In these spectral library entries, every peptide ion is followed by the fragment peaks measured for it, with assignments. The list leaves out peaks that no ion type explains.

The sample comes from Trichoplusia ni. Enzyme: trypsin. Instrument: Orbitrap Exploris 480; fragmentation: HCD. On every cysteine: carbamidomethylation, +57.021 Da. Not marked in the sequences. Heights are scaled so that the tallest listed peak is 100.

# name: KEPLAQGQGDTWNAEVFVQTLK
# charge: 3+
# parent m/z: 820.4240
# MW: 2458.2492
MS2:
120.081:20 immonium F
129.102:55 y1-H2O
147.113:24 y1
158.093:9 internal QG-CO
159.092:100 immonium W
183.149:14 internal PL-CO
186.088:12 internal QG
201.088:9 internal AE
211.144:15 internal PL
240.135:48 b2-H2O
258.145:11 b2
315.131:13 internal NAE
361.245:18 y3
410.240:12 internal PLAQ
468.282:15 b4
471.293:14 y4-H2O
472.277:15 y4-NH3
489.303:28 y4
539.320:22 b5
588.372:34 y5
667.378:15 b6
735.441:77 y6
834.508:61 y7
852.458:14 b8
945.537:9 y8-H2O
963.551:57 y8
1024.505:17 b10
1034.586:54 y9
1107.543:18 b11-H2O
1125.553:24 b11
1148.638:43 y10
Confidence: near certain, 99%